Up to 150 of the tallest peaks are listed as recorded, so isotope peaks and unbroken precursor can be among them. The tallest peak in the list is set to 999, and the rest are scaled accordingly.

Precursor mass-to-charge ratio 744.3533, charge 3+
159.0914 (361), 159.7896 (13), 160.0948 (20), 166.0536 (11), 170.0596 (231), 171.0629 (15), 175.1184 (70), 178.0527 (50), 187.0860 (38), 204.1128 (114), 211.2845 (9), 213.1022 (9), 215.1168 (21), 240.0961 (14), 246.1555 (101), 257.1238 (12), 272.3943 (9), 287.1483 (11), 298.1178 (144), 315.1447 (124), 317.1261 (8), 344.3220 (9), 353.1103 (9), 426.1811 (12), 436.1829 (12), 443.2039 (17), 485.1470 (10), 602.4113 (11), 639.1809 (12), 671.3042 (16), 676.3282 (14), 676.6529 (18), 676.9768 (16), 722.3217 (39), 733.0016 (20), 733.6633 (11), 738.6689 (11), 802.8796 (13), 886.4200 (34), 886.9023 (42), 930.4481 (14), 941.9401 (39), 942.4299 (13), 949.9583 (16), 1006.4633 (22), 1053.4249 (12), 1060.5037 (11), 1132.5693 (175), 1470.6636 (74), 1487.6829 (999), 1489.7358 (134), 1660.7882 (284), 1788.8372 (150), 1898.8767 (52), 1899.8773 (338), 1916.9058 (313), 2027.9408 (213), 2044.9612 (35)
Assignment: WQQQGDLQDTKENREEAR
Confidence: 0.90
Bond coverage: 7 of 17
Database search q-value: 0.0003
From protein: Secretogranin-1 (CHGB, P05060)
Location: 483-500
Organism: Homo sapiens
Interpreted peaks: 159.0914 [Imm-W], 160.0948 [Imm-W 13C], 175.1184 [y(1)], 246.1555 [y(2)], 257.1238 [internal-QQ], 287.1483 [a(2)], 298.1178 [b(2)-NH3], 315.1447 [b(2)], 426.1811 [b(3)-NH3], 443.2039 [b(3)], 738.6689 [parent-NH3^3], 886.4200 [y(15)-NH3^2], 949.9583 [y(16)-H2O^2], 1132.5693 [y(9)], 1660.7882 [y(14)], 1788.8372 [y(15)], 1898.8767 [y(16)-H2O], 1899.8773 [y(16)-NH3], 1916.9058 [y(16)], 2027.9408 [y(17)-NH3], 2044.9612 [y(17)]

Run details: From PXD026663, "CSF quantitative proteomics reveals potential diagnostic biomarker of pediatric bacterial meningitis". Organism: Homo sapiens. Conditions of this sample: material: cerebrospinal fluid. Enzyme: trypsin. MS instrument: Q Exactive. Processing: isotope clusters collapsed and converted to charge 1; other peaks left as measured.